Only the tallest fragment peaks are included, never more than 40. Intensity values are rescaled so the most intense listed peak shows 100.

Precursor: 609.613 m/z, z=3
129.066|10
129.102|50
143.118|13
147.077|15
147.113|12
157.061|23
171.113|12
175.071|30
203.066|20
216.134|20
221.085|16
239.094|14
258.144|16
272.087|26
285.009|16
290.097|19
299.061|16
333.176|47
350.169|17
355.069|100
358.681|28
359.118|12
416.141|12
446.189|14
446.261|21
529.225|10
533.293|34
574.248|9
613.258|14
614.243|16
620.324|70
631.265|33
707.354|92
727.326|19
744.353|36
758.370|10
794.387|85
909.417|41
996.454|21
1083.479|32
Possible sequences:
1) SKDDQGLSSDSSSSLGEK | firm, 99%
Modified residues: none; Protein match: Intron Large complex component GCFC2 (GCFC2, P16383); Position in protein: 109-126; Protein's organism: Homo sapiens; Observed mass: 1825.817 Da; Residues whose order the peaks leave open: S1-K2, G16-E17
Peak labels: y1 at 147.113, y3 at 333.176, y4 at 446.261, y5 at 533.293, y6 at 620.324, y7 at 707.354, y8 at 794.387, y9 at 909.417, y10 at 996.454, y11 at 1083.479, b2 at 216.134, b4 at 446.189, b5 at 574.248, b6 at 631.265, b7 at 744.353, y1-H2O at 129.102, y2-H2O at 258.144, b6-H2O at 613.258, b6-NH3 at 614.243, b7-NH3 at 727.326, int(GL-CO) at 143.118, int(SS-CO) at 147.077, int(SS-H2O) at 157.061, int(GL) at 171.113, int(SS) at 175.071, int(SD) at 203.066, int(SSD-H2O) at 272.087, int(SSD) at 290.097, int(DDQ) at 359.118, int(DDQG) at 416.141

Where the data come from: Derived from Homo sapiens. The peptide ions were fragmented by HCD.